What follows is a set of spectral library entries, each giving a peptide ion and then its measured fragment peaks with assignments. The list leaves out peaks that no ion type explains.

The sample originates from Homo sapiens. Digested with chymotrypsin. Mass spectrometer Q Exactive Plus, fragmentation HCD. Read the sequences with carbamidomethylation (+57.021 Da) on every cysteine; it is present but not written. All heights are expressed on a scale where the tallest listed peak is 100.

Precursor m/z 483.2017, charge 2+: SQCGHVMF
750.304 38% = y6
669.275 25% = b6
652.250 11% = b6-17
641.279 18% = a6
570.208 43% = b5
542.211 13% = a5
533.255 10% = y4
454.186 63% = internal-CGHV
355.117 73% = internal-CGH
297.126 18% = y2
294.155 18% = internal-GHV
285.607 14% = b5^2+
216.097 67% = b2
199.071 17% = b2-17
166.086 75% = y1
133.043 12% = C(cam) immonium
120.081 92% = F immonium
110.071 74% = H immonium
104.053 100% = M immonium
101.071 41% = Q immonium
Posterior probability: 0.99

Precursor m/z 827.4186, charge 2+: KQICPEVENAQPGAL
1297.622 38% = b11
1280.598 9% = b11-17
1279.616 2% = b11-18
1169.559 7% = b10
1152.542 2% = b10-17
1098.524 3% = b9
984.484 6% = b8
855.437 8% = b7
756.368 5% = b6
640.290 2% = internal-PEVENA
585.285 8% = b10^2+
576.773 2% = b10-17^2+
549.766 2% = b9^2+
530.276 9% = b4
513.248 2% = b4-17
485.271 2% = y5
455.213 2% = internal-PEVE
370.245 3% = b3
357.213 100% = y4
339.203 4% = y4-18
326.171 2% = internal-PEV
314.145 2% = internal-NAQ
274.121 2% = internal-IC
260.160 5% = y3
240.133 3% = b2-17
227.102 2% = internal-PE
226.118 35% = internal-QP
203.139 5% = y2
198.124 4% = internal-QP-28
155.081 20% = internal-PG
132.102 3% = y1
127.087 2% = internal-PG-28
101.071 3% = Q immonium
Posterior probability: 0.99

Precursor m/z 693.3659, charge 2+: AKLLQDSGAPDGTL
1237.608 9% = b13-17
1153.581 14% = b12
1096.558 14% = b11
884.482 81% = b9
867.463 11% = b9-17
866.472 12% = b9-18
856.490 10% = a9
813.451 11% = b8
684.359 9% = precursor-18^2+
554.364 11% = b5
502.250 100% = y5
484.241 55% = y5-18
426.307 9% = b4
371.157 37% = internal-PDGT
331.124 9% = internal-QDS
313.222 12% = b3
295.212 13% = b3-18
272.160 20% = y3-18
270.108 34% = internal-PDG
233.149 31% = y2
215.139 17% = y2-18
200.139 26% = b2
132.102 32% = y1
101.071 29% = Q immonium
Posterior probability: 0.99

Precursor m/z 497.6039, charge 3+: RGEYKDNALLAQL
1047.525 11% = b9
934.436 13% = b8
749.356 13% = b6
634.329 19% = b5
616.325 12% = b11^2+
580.807 38% = b10^2+
572.294 21% = b10-17^2+
571.803 11% = b10-18^2+
524.264 68% = b9^2+
515.752 52% = b9-17^2+
515.261 16% = b9-18^2+
506.234 24% = b4
467.722 29% = b8^2+
459.208 18% = b8-17^2+
458.715 10% = b8-18^2+
432.203 9% = b7^2+
343.172 11% = b3
314.170 16% = y3-17
301.114 9% = internal-DNA
260.159 7% = y2
243.133 46% = y2-17
242.150 29% = y2-18
132.102 100% = y1
101.071 41% = Q immonium
Posterior probability: 0.99